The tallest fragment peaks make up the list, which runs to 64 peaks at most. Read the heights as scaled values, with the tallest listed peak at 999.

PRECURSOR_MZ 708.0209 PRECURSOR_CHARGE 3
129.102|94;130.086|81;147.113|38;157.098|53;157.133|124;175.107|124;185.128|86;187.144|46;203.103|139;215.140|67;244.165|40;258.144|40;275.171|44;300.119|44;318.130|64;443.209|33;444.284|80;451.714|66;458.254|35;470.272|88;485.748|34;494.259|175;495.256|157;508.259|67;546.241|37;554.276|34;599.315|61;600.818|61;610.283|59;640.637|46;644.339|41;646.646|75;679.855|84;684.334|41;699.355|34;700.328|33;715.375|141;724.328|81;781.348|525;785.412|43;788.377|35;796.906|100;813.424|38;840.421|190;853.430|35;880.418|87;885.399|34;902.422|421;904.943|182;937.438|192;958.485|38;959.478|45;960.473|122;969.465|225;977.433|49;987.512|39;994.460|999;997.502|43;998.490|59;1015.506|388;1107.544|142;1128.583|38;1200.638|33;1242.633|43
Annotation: 458.254 is y8²⁺, 644.339 is y11²⁺, 679.855 is y12²⁺, 715.375 is y13²⁺, 796.906 is y14²⁺, 840.421 is y15²⁺, 904.943 is y16²⁺, 969.465 is y17²⁺, 646.646 is y17³⁺, 185.128 is b2, 157.133 is a2, 470.272 is int. ELAR
Call: ALEESYAAEKDAELARAER (90%)
PTMs: none
Monoisotopic mass: 2121.0338 Da
Precursor mass error: +3.3 ppm
Intensity explained: 20%
Bonds covered: 8 of 18
Source protein: Band 7 protein (Celly_1033, F0REQ7)
Location: 283-301
Organism: Cellulophaga lytica
Observed mass: 2121.041 Da
Residues whose order the peaks leave open: A1-L2, E9-D11, A12-R19

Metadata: The study's record names Cellulophaga lytica and Pseudosulfitobacter pseudonitzschiae. Enzyme used for proteolysis: trypsin. The instrument in this experiment was Orbitrap Exploris 480; ions were fragmented by HCD.